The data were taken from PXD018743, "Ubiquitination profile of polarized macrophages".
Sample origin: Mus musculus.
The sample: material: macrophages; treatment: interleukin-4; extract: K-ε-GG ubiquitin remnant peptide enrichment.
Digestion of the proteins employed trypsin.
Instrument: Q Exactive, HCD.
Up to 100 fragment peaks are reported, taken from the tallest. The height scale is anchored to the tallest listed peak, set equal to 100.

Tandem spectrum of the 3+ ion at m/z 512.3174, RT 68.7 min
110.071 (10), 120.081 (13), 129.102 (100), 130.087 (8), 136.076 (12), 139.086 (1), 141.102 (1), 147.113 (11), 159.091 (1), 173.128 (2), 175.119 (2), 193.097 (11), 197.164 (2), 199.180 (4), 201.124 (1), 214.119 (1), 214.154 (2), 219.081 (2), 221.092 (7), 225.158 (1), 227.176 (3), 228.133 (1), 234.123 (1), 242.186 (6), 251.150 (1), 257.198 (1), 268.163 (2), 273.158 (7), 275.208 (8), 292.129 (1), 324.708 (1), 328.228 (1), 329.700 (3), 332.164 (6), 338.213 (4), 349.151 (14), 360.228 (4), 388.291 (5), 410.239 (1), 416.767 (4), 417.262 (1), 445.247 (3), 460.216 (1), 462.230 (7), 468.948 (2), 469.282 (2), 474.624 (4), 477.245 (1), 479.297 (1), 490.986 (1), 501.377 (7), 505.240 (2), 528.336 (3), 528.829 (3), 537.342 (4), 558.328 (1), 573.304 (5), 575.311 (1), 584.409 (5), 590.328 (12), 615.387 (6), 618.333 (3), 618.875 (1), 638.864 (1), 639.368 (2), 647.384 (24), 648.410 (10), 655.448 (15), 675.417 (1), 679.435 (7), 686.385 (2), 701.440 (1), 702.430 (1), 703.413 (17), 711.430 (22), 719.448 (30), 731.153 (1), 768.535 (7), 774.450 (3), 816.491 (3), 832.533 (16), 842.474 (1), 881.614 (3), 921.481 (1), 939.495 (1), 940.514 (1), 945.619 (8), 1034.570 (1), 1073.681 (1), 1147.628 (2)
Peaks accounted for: 147.113 [y1 +K], 275.208 [y2 +K], 388.291 [y3 +L], 501.377 [y4 +L], 648.410 [y5 +M(ox)], 324.708 [y5²⁺], 719.448 [y6 +A], 360.228 [y6²⁺], 832.533 [y7 +L], 416.767 [y7²⁺], 945.619 [y8 +L], 1073.681 [y9 +Q], 537.342 [y9²⁺], 618.875 [y10²⁺ +Y], 647.384 [y11²⁺ +G], 711.430 [y12²⁺ +K], 474.624 [y12³⁺], 242.186 [b2 +IK], 590.328 [b5 +GYQ], 703.413 [b6 +L], 816.491 [b7 +L], 1034.570 [b9 +AM(ox)], 129.102 [y1-H2O], 130.087 [y1-NH3], 257.198 [y2-H2O], 584.409 [y5-CH4SO], 655.448 [y6-CH4SO], 702.430 [y6-NH3], 328.228 [y6-CH4SO²⁺], 768.535 [y7-CH4SO], 881.614 [y8-CH4SO], 528.829 [y9-NH3²⁺], 615.387 [y11-CH4SO²⁺], 638.864 [y11-NH3²⁺], 679.435 [y12-CH4SO²⁺], 225.158 [b2-NH3], 141.102 [b3-H2O²⁺], 445.247 [b4-NH3], 573.304 [b5-NH3], 686.385 [b6-NH3], 675.417 [a6], 490.986 [parent-CH4SO³⁺], 193.097 [int(GY-CO)], 199.180 [int(LL-CO)], 219.081 [int(AM(ox))], 221.092 [int(GY)], 227.176 [int(LL)], 292.129 [int(YQ)], 332.164 [int(LAM(ox))], 349.151 [int(GYQ)], 477.245 [int(KGYQ)], 136.076 [imm. Y], 639.368 [y11-NH3²⁺ isotope]
Ranking:
- IKGYQLLAM(ox)LLKK (very strong, 99%)
Elemental formula: C72H127N17O17S; Calculated mass: 1533.9317 Da; Error: -0.8 ppm; Matched intensity: 83%; Protein's organism: Mus musculus; Neutral mass: 1533.930 Da; Residues whose order the peaks leave open: none